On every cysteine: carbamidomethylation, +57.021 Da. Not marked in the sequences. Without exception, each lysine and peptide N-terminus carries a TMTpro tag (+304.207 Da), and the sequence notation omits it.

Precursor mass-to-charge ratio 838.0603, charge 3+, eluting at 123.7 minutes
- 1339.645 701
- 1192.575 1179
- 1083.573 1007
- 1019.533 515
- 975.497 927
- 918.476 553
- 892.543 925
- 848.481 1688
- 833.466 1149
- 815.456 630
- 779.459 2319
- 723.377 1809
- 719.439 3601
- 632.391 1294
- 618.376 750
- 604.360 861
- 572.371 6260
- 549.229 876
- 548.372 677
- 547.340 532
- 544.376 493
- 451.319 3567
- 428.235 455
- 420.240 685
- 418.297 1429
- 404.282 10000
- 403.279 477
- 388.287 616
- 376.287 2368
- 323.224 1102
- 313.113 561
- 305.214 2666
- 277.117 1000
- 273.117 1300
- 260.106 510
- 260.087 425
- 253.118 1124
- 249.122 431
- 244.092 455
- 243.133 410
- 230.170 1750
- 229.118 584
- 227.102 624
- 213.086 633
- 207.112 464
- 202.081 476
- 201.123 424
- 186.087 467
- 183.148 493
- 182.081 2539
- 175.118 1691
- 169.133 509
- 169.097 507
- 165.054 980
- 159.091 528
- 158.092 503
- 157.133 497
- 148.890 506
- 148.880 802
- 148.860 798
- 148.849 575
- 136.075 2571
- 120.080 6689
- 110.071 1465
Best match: VPAFEGDDGFCVFESNAIAY
Estimated confidence: 0.90
Competing matches: nothing close
Modifications: only the fixed ones
Elemental formula: C108[13C]7H163N23[15N]2O36S
Theoretical neutral mass: 2511.1589 Da
Precursor error: +0.1 ppm
Backbone bonds with an ion: 8 of 19
Protein match: Elongation factor 1-gamma (Eef1g, Q9D8N0)
Residues: 58-77
Species: Mus musculus
Termini: one end was not made by the enzyme
Order not fixed by the main ion series: P2-A3, G6-G9, C11-I18
Matched peaks: F immonium at 120.080; Y immonium at 136.075; NA-CO internal at 158.092; PA internal at 169.097; y1 at 182.081; NA internal at 186.087; SN internal at 202.081; FE-CO internal at 249.122; y2 at 253.118; CV internal at 260.106; SNA internal at 273.117; FE internal at 277.117; tag ion at 305.214; a1 at 376.287; b1 at 404.282; a3 at 544.376; b3 at 572.371; b4 at 719.439; b5 at 848.481; b9 at 1192.575; b10 at 1339.645

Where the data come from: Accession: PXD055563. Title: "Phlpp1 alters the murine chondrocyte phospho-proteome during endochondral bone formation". The sample was obtained from Mus musculus. Sample conditions: material: chondrocytes; extract: total protein (unenriched); fraction: 09. Enzymatic digestion was performed using trypsin. Source instrument: Orbitrap Fusion Lumos.